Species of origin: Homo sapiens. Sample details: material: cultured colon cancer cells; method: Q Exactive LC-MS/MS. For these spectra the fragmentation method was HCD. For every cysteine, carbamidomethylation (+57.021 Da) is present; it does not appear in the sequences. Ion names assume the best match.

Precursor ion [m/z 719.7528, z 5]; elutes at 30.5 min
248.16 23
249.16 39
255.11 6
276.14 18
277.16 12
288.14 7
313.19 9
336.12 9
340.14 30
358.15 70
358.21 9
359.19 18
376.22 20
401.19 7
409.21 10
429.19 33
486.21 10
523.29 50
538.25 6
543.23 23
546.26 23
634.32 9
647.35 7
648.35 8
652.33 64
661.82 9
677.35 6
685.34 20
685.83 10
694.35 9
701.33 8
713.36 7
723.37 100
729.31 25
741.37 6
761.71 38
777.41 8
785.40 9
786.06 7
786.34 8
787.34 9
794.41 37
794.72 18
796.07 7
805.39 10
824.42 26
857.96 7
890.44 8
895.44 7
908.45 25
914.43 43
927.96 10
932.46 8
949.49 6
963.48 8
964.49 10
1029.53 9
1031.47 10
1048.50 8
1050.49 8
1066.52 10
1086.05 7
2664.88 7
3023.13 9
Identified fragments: y2+ +TK 248.16, y3+ +Q 376.22, y4+ +F 523.29, y5+ +E 652.33, y6+ +A 723.37, y7+ +A 794.41, y8+ +N 908.45, y10+ +GT 1066.52, b3+ +GYH 358.15, b4+ +A 429.19, b5+ +G 486.21, b6+ +G 543.23, b7+ +W 729.31, b8+ +G 786.34, b9+ +K 914.43, b13++ 661.82, b22+++ 761.71, b23+++ +V 794.72, y3-H2O+ 358.21, y3-NH3+ 359.19, y5-H2O+ 634.32, y8-H2O+ 890.44, y10-H2O+ 1048.50, b3-H2O+ 340.14, b11-NH3++ 546.26, a4+ 401.19, int LY-CO 249.16, int FQ 276.14, int LY 277.16, int YGD 336.12, int PPVD 409.21, int PPVDE 538.25
Peptide call: GYHAGGWGKPPVDETGKPLYGDVFGTNAAEFQTK (99%)
Modifications: none | Matched intensity: 74% | Protein's organism: Homo sapiens | Order not fixed by the main ion series: G1-H3, P10-D13, E14-D22, G25-T26, T33-K34